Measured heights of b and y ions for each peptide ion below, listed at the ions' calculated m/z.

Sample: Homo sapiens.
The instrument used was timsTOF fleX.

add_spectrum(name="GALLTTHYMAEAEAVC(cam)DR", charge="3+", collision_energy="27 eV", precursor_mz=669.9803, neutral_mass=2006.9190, ms2=[
    (290.146,69,"y2"),
    (310.645,78,"y5++"),
    (355.234,43,"b4"),
    (450.177,53,"y3"),
    (510.724,28,"y9++"),
    (530.268,51,"b10++"),
    (549.245,88,"y4"),
    (594.790,60,"b11++"),
    (620.282,56,"y5"),
    (630.308,43,"b12++"),
    (694.388,47,"b7"),
    (694.829,100,"b13++"),
    (749.325,67,"y6"),
    (776.830,55,"y13++"),
    (820.362,65,"y7"),
    (827.353,81,"y14++"),
    (857.452,40,"b8"),
    (883.895,68,"y15++"),
    (940.438,23,"y16++"),
    (949.404,19,"y8"),
    (988.492,15,"b9"),
    (1020.441,30,"y9"),
    (1059.529,41,"b10"),
    (1188.572,49,"b11"),
    (1388.651,7,"b13")
])

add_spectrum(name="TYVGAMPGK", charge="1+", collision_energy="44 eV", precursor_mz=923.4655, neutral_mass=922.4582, ms2=[
    (301.187,85,"y3"),
    (432.228,75,"y4"),
    (492.245,54,"b5"),
    (560.286,32,"y6"),
    (623.286,100,"b6")
])

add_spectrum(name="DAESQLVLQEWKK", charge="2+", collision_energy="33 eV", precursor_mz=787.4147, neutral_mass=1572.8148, ms2=[
    (531.205,12,"b5"),
    (644.289,44,"b6"),
    (831.472,60,"y6"),
    (930.541,55,"y7"),
    (1043.625,100,"y8")
])

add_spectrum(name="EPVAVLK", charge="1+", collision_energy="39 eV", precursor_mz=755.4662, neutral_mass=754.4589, ms2=[
    (260.197,46,"y2"),
    (359.265,50,"y3"),
    (397.208,61,"b4"),
    (430.302,39,"y4"),
    (496.277,100,"b5"),
    (529.371,33,"y5"),
    (609.361,56,"b6"),
    (626.424,48,"y6")
])

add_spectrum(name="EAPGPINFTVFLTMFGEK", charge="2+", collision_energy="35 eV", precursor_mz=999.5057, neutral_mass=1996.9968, ms2=[
    (333.177,96,"y3"),
    (565.298,55,"b6"),
    (611.286,54,"y5"),
    (679.341,71,"b7"),
    (712.333,100,"y6"),
    (825.417,50,"y7"),
    (972.486,72,"y8"),
    (1319.670,61,"y11"),
    (1433.713,12,"y12")
])

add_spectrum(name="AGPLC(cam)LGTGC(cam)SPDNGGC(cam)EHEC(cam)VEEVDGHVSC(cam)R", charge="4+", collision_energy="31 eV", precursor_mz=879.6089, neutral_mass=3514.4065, ms2=[
    (422.182,81,"y3"),
    (521.250,30,"y4"),
    (612.317,81,"b6"),
    (715.330,55,"y6"),
    (830.357,65,"y7"),
    (856.859,100,"y14++"),
    (1115.424,64,"b21++")
])

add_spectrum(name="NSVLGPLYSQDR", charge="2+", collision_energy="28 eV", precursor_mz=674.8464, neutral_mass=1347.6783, ms2=[
    (301.151,94,"b3"),
    (414.235,14,"b4"),
    (668.300,85,"y5"),
    (844.456,100,"b8"),
    (878.437,75,"y7"),
    (935.458,93,"y8"),
    (1048.542,89,"y9")
])

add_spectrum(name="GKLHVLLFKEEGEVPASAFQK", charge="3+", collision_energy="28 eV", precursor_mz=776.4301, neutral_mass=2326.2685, ms2=[
    (275.171,74,"y2"),
    (535.335,52,"b5"),
    (583.358,48,"b10++"),
    (647.880,78,"b11++"),
    (648.419,33,"b6"),
    (651.346,18,"y6"),
    (710.359,49,"y13++"),
    (740.912,57,"b13++"),
    (748.399,100,"y7"),
    (761.503,36,"b7"),
    (783.894,59,"y14++"),
    (790.446,72,"b14++"),
    (840.436,55,"y15++"),
    (847.467,22,"y8"),
    (896.978,20,"y16++"),
    (908.572,47,"b8"),
    (946.512,43,"y17++"),
    (953.525,44,"b18++"),
    (1015.041,30,"y18++"),
    (1027.059,85,"b19++"),
    (1033.531,39,"y10"),
    (1162.574,18,"y11")
])

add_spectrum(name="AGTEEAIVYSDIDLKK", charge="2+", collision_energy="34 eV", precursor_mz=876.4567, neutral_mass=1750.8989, ms2=[
    (359.156,72,"b4"),
    (488.199,38,"b5"),
    (559.236,59,"b6"),
    (672.320,48,"b7"),
    (731.430,100,"y6"),
    (771.388,61,"b8"),
    (818.462,79,"y7"),
    (981.525,57,"y8"),
    (1080.594,54,"y9"),
    (1136.511,10,"b11"),
    (1193.678,62,"y10"),
    (1264.715,89,"y11")
])

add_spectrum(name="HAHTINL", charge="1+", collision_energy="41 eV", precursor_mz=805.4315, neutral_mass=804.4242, ms2=[
    (346.162,78,"b3"),
    (447.210,11,"b4"),
    (560.294,45,"b5"),
    (597.336,62,"y5"),
    (668.373,100,"y6"),
    (674.337,59,"b6")
])